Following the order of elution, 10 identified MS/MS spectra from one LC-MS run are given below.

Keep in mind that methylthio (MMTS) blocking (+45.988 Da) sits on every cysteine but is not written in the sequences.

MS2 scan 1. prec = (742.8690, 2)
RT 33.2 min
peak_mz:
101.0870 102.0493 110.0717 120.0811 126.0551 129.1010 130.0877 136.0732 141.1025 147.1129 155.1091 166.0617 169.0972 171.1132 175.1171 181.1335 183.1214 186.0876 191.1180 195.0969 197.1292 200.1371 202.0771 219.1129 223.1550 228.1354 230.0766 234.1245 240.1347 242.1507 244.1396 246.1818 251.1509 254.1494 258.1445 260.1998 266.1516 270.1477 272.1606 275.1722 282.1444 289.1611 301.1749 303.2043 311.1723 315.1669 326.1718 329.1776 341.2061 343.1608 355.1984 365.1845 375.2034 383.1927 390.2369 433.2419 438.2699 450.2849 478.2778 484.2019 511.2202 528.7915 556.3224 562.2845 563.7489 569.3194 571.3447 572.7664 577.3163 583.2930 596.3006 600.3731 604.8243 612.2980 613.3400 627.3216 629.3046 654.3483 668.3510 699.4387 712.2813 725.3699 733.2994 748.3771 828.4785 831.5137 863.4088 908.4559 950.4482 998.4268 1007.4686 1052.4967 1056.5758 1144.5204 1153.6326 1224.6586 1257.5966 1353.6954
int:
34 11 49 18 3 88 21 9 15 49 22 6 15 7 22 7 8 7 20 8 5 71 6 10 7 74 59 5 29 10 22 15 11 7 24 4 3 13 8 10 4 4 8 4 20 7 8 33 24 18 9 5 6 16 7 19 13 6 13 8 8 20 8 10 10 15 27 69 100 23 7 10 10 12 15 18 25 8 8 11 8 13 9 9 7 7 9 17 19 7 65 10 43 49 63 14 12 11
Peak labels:
147.1129  y_1
275.1722  y_2
433.2419  y_4
562.2845  y_5
748.3771  y_7
863.4088  y_8
950.4482  y_9
1007.4686  y_10
1144.5204  y_11
572.7664  y_11²⁺
1257.5966  y_12
629.3046  y_12²⁺
228.1354  b_2
478.2778  b_4
1052.4967  b_10
129.1010  y_1-H2O
130.0877  y_1-NH3
258.1445  y_2-NH3
329.1776  y_3-NH3
563.7489  y_11-H2O²⁺
200.1371  a_2
450.2849  a_4
110.0717  immonium H
Ranked matches:
- NIIHGSDSVESAQK | 99%
Precursor error: -2.2 ppm
Observed mass: 1483.723 Da
Looks chimeric with: KEAPPMEKPEVVK (2+, m/z 741.40): y_2 246.1818, y_5 571.3447, y_6 699.4387, y_7 828.4785, y_9 1056.5758, y_10 1153.6326

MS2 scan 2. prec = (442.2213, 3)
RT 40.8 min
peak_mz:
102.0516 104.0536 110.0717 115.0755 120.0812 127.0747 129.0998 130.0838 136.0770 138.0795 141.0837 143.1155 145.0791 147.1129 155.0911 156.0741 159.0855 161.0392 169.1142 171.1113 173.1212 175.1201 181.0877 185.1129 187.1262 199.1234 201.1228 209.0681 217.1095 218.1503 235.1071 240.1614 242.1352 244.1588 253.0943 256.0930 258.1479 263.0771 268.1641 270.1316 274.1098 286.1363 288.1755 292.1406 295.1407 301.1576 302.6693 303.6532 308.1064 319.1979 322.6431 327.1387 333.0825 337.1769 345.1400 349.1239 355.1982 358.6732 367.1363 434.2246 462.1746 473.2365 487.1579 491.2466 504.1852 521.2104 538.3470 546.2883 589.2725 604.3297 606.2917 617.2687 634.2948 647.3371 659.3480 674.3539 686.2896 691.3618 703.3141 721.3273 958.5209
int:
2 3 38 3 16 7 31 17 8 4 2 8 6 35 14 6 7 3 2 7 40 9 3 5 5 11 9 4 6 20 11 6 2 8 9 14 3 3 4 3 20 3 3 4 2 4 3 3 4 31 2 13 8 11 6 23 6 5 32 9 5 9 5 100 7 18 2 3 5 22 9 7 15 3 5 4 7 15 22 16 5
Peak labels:
147.1129  y_1
218.1503  y_2
319.1979  y_3
434.2246  y_4
491.2466  y_5
604.3297  y_6
302.6693  y_6²⁺
691.3618  y_7
958.5209  y_10
367.1363  b_3
521.2104  b_5
634.2948  b_6
721.3273  b_7
130.0838  y_1-NH3
201.1228  y_2-NH3
473.2365  y_5-H2O
337.1769  y_7-H2O²⁺
349.1239  b_3-H2O
504.1852  b_5-NH3
617.2687  b_6-NH3
703.3141  b_7-H2O
171.1113  GL internal
253.0943  DH internal
268.1641  PGL internal
292.1406  HPG internal
345.1400  GDTA internal
355.1982  PGLS internal
110.0717  immonium H
Ranked matches:
- NDHPGLSIGDTAK | 99%
Precursor error: +0.1 ppm
Protein: High mobility group protein B2 (HMGB2, P26584)
Residues: 115-127
Taxon: Gallus gallus
Observed mass: 1323.642 Da

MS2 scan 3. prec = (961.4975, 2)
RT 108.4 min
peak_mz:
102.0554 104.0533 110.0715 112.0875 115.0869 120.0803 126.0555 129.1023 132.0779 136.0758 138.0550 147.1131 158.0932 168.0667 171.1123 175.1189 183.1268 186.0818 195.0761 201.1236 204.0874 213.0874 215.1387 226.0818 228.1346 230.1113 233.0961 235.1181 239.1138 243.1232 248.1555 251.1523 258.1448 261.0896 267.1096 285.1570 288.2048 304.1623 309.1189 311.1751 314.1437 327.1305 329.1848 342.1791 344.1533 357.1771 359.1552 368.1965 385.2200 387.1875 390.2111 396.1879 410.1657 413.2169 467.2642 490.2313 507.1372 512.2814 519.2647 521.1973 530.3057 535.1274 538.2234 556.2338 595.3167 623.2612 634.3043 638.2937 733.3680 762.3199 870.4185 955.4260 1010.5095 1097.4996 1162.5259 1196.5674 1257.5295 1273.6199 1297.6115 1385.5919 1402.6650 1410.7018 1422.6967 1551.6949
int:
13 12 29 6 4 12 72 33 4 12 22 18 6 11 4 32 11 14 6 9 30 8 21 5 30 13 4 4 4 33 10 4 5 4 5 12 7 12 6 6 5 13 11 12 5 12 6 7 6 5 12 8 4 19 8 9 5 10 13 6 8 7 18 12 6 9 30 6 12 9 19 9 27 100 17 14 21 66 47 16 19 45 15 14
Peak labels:
175.1189  y_1
390.2111  y_3
1097.4996  y_9
1196.5674  y_10
1297.6115  y_11
1410.7018  y_12
228.1346  b_2
342.1791  b_3
413.2169  b_4
512.2814  b_5
158.0932  y_1-NH3
396.1879  b_4-NH3
385.2200  a_4
285.1570  NAV internal
314.1437  QNA internal
112.0875  immonium R-NH3
120.0803  immonium F
136.0758  immonium Y
Ranked matches:
- VQNAVITVPAYFNDSQR | 90%
Precursor error: +5.8 ppm
Observed mass: 1920.980 Da

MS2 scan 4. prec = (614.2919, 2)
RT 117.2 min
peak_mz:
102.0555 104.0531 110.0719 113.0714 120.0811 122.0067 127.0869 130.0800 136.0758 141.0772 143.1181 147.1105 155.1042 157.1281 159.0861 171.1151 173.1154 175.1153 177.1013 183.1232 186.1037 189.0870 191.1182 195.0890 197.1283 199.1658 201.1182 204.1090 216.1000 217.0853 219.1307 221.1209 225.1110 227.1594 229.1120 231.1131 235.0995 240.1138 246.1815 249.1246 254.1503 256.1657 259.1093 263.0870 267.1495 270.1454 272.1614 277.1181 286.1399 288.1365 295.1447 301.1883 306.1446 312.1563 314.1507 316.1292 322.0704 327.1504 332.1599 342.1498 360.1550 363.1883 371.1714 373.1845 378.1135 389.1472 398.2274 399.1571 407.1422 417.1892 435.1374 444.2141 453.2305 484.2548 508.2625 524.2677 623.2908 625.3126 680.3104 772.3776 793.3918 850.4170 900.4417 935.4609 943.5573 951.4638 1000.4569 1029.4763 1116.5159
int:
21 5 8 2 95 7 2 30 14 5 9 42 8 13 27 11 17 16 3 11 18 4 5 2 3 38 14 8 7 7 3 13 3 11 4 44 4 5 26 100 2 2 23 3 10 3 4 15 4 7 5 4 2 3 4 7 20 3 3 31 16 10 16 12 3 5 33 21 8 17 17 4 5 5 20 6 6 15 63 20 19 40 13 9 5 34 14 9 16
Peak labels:
147.1105  y_1
246.1815  y_2
508.2625  y_4
623.2908  y_5
680.3104  y_6
793.3918  y_7
850.4170  y_8
951.4638  y_9
277.1181  b_2
259.1093  b_2-H2O
360.1550  b_3-H2O
102.0555  a_1
249.1246  a_2
254.1503  TGL-H2O internal
263.0870  CI internal
272.1614  TGL internal
286.1399  LGD internal
288.1365  FTG-H2O internal
306.1446  FTG internal
378.1135  DCI internal
435.1374  LGDC internal
120.0811  immonium F
Ranked matches:
- EFTGLGDCIVK | 99%
Precursor error: +1.4 ppm
Protein: ADP/ATP translocase (SLC25A4, Q5ZMJ6)
Residues: 153-163
Taxon: Gallus gallus
Observed mass: 1226.569 Da

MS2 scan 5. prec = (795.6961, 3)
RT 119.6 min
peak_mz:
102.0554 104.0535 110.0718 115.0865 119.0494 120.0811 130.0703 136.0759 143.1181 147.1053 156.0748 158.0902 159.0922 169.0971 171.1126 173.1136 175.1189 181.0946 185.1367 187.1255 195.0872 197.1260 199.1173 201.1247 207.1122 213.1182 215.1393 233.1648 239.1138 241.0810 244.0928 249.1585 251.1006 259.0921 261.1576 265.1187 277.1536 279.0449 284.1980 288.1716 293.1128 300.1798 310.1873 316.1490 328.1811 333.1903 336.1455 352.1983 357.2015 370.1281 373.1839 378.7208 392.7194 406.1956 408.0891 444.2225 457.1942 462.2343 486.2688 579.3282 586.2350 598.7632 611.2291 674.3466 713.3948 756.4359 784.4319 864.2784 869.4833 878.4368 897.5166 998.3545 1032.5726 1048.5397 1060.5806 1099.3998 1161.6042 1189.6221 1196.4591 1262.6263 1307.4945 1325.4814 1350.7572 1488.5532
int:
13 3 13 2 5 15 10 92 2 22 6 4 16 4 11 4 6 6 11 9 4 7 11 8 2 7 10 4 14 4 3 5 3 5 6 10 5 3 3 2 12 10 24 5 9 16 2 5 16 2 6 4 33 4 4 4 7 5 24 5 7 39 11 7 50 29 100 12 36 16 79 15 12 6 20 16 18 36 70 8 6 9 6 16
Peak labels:
333.1903  y_2
462.2343  y_3
611.2291  y_4
998.3545  y_7
1099.3998  y_8
1196.4591  y_9
1488.5532  y_11
373.1839  b_3
486.2688  b_4
300.1798  b_5²⁺
713.3948  b_6
357.2015  b_6²⁺
784.4319  b_7
392.7194  b_7²⁺
897.5166  b_8
1060.5806  b_9
1189.6221  b_10
444.2225  y_3-H2O
1307.4945  y_10-H2O
756.4359  a_7
241.0810  EE-H2O internal
249.1585  IY-CO internal
259.0921  EE internal
265.1187  YE-CO internal
277.1536  IY internal
279.0449  EC internal
293.1128  YE internal
406.1956  IYE internal
408.0891  EEC internal
457.1942  EPTE internal
586.2350  PTEEE internal
102.0554  immonium E
136.0759  immonium Y
159.0922  immonium W
Ranked matches:
- RSEIINAIYEPTEEECEWK | 99%
Precursor error: +0.0 ppm
Protein: Nucleosome assembly protein 1 like 1 (NAP1L1, E1BZS2)
Residues: 118-136
Taxon: Gallus gallus
Observed mass: 2384.066 Da

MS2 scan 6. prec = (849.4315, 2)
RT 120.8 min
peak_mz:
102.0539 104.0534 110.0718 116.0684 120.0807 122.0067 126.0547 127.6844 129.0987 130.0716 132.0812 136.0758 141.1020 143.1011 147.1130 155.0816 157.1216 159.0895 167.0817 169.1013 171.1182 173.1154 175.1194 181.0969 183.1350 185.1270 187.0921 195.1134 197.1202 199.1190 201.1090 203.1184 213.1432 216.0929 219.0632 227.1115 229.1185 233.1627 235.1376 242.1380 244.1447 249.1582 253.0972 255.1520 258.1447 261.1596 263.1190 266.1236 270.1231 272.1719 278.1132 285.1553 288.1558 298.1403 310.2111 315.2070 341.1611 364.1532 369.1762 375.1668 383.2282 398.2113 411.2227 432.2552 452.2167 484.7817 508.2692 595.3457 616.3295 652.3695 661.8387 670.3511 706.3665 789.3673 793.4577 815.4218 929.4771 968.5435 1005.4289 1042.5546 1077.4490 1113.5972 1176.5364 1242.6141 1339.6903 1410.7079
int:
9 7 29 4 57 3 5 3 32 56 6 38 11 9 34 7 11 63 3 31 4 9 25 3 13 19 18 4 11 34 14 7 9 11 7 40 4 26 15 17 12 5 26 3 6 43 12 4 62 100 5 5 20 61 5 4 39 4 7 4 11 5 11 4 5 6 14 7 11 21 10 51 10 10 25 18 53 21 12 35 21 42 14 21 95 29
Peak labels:
147.1130  y_1
595.3457  y_5
652.3695  y_6
815.4218  y_7
929.4771  y_8
1042.5546  y_9
1113.5972  y_10
1242.6141  y_11
1339.6903  y_12
670.3511  y_12²⁺
1410.7079  y_13
661.8387  y_12-NH3²⁺
270.1231  b_2-H2O
341.1611  b_3-H2O
298.1403  APE internal
369.1762  APEA internal
411.2227  PEAI internal
102.0539  immonium E
120.0807  immonium F
136.0758  immonium Y
159.0895  immonium W
Ranked matches:
- WTAPEAINYGSFTIK | 99%
Precursor error: +1.4 ppm
Observed mass: 1696.848 Da

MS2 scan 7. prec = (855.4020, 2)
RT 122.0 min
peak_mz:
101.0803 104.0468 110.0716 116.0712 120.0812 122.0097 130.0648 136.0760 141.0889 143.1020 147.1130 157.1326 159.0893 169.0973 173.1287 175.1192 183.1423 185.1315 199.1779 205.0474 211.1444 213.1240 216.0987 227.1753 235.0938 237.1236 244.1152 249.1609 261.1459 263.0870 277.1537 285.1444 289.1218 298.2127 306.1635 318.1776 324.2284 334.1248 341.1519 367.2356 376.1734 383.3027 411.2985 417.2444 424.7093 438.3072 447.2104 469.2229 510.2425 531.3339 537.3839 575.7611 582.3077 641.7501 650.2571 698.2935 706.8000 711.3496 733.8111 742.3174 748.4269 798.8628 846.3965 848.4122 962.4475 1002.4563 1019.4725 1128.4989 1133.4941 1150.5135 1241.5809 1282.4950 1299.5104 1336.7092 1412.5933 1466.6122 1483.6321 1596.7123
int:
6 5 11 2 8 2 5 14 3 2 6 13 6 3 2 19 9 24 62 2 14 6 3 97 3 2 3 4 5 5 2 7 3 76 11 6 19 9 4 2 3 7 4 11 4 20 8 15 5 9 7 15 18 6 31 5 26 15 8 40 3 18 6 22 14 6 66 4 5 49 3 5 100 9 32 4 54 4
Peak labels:
175.1192  y_1
469.2229  y_3
582.3077  y_4
711.3496  y_5
848.4122  y_6
962.4475  y_7
1019.4725  y_8
510.2425  y_8²⁺
1150.5135  y_9
575.7611  y_9²⁺
1299.5104  y_10
650.2571  y_10²⁺
1412.5933  y_11
706.8000  y_11²⁺
1483.6321  y_12
742.3174  y_12²⁺
1596.7123  y_13
798.8628  y_13²⁺
227.1753  b_2
298.2127  b_3
411.2985  b_4
1128.4989  b_10
1241.5809  b_11
1133.4941  y_9-NH3
1282.4950  y_10-NH3
641.7501  y_10-NH3²⁺
698.2935  y_11-NH3²⁺
1466.6122  y_12-NH3
733.8111  y_12-NH3²⁺
199.1779  a_2
383.3027  a_4
846.3965  parent-H2O²⁺
235.0938  LC-CO internal
249.1609  LY-CO internal
263.0870  LC internal
277.1537  LY internal
334.1248  ALC internal
447.2104  LALC internal
110.0716  immonium H
136.0760  immonium Y
Ranked matches:
- ILALCMGNHELYMR | 99%
Precursor error: -1.6 ppm
Observed mass: 1708.789 Da

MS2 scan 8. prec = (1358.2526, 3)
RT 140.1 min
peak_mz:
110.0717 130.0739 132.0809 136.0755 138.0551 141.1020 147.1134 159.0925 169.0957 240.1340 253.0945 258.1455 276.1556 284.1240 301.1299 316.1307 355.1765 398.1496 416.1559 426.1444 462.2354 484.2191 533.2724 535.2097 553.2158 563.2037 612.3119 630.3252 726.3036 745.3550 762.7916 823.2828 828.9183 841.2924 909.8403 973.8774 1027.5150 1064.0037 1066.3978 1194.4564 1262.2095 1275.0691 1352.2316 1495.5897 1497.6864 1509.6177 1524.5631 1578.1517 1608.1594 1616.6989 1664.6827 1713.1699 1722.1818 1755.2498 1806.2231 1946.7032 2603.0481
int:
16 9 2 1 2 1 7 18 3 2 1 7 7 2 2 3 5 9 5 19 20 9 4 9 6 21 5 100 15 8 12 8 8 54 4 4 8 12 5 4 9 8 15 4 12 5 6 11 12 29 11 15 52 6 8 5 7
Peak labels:
147.1134  y_1
276.1556  y_2
462.2354  y_3
533.2724  y_4
630.3252  y_5
745.3550  y_6
828.9183  y_13²⁺
1064.0037  y_17²⁺
1275.0691  y_20²⁺
1616.6989  y_26²⁺
426.1444  b_3
563.2037  b_4
841.2924  b_6
1066.3978  b_8
1194.4564  b_9
1524.5631  b_12
762.7916  b_12²⁺
909.8403  b_14²⁺
973.8774  b_15²⁺
1608.1594  b_25²⁺
1664.6827  b_26²⁺
1722.1818  b_27²⁺
258.1455  y_2-H2O
612.3119  y_5-H2O
823.2828  b_6-H2O
398.1496  a_3
535.2097  a_4
1352.2316  parent-H2O³⁺
141.1020  PA-CO internal
169.0957  PA internal
253.0945  DH internal
284.1240  DPA internal
301.1299  HY internal
316.1307  WE internal
355.1765  PAW internal
416.1559  HYD internal
484.2191  PAWE internal
553.2158  DHHY internal
110.0717  immonium H
136.0755  immonium Y
159.0925  immonium W
Ranked matches:
- (+42.01)-MDHHYDPQQTNDYMQPEEDWDRDLLLDPAWEK | 99%
Precursor error: +1.1 ppm
Observed mass: 4071.736 Da

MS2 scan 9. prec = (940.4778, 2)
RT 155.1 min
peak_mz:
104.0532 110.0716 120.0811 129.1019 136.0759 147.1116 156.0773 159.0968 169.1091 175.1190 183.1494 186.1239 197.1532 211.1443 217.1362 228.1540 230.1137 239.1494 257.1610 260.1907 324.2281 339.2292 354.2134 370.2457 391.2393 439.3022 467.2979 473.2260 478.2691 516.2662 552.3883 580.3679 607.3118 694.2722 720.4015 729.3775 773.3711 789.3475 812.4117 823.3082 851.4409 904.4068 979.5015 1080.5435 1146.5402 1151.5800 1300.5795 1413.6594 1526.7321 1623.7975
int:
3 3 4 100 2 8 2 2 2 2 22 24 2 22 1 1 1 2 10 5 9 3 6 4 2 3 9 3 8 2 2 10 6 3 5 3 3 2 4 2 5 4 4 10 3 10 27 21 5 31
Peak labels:
147.1116  y_1
391.2393  y_3
478.2691  y_4
607.3118  y_5
720.4015  y_6
851.4409  y_7
979.5015  y_8
1080.5435  y_9
1151.5800  y_10
1300.5795  y_11
1413.6594  y_12
1526.7321  y_13
1623.7975  y_14
812.4117  y_14²⁺
257.1610  b_3
354.2134  b_4
467.2979  b_5
729.3775  b_7
129.1019  y_1-H2O
239.1494  b_3-H2O
439.3022  a_5
183.1494  PI-CO internal
186.1239  GK internal
211.1443  PI internal
230.1137  TQ internal
324.2281  PII internal
473.2260  PIIC internal
104.0532  immonium M
Ranked matches:
- AGKPIICATQMLESMIK | 99%
Precursor error: -1.5 ppm
Observed mass: 1878.941 Da

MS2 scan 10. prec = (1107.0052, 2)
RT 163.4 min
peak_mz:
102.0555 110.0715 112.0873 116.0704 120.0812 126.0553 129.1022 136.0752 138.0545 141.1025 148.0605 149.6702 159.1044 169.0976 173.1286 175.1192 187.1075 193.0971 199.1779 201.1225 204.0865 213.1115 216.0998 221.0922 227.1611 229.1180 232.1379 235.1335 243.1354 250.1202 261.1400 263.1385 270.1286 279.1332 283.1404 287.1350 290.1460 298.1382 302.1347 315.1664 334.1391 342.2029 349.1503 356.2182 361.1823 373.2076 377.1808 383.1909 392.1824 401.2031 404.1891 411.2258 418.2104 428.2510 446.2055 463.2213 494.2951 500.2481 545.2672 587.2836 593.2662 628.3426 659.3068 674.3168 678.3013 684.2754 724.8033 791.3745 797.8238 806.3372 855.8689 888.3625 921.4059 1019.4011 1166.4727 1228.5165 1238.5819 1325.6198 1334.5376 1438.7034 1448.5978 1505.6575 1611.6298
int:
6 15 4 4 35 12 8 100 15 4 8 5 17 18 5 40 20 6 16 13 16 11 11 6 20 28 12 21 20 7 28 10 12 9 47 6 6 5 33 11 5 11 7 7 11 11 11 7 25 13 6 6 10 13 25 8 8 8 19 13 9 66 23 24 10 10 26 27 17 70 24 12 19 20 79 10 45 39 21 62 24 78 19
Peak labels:
148.0605  y_1
261.1400  y_2
1325.6198  y_11
221.0922  b_2
684.2754  b_7
888.3625  b_9
1019.4011  b_10
1166.4727  b_11
1334.5376  b_13
1448.5978  b_14
724.8033  b_14²⁺
806.3372  b_15²⁺
855.8689  b_16²⁺
243.1354  y_2-H2O
356.2182  y_3-H2O
797.8238  b_15-NH3²⁺
193.0971  a_2
250.1202  a_3
283.1404  PAN internal
342.2029  VEL internal
349.1503  ANY internal
377.1808  NYV internal
392.1824  YVE internal
446.2055  PANY internal
545.2672  PANYV internal
674.3168  PANYVE internal
102.0555  immonium E
110.0715  immonium H
120.0812  immonium F
136.0752  immonium Y
Ranked matches:
- GYGPDGHFGMFPANYVELLE | 99%
Precursor error: +1.0 ppm
Protein: Drebrin like (DBNL, A0A8V0Z2V6)
Residues: 435-454
Taxon: Gallus gallus
Observed mass: 2211.996 Da

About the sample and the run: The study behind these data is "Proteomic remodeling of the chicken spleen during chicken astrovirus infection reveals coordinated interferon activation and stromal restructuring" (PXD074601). The sample material stems from Gallus gallus. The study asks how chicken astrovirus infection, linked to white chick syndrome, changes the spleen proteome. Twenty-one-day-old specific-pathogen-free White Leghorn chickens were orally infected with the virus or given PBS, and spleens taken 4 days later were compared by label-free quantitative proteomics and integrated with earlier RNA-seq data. Sample details: strain: specific-pathogen-free White Leghorn; material: spleen; time: 4 days post-infection. Proteolysis: trypsin. Analysis was carried out on Q Exactive.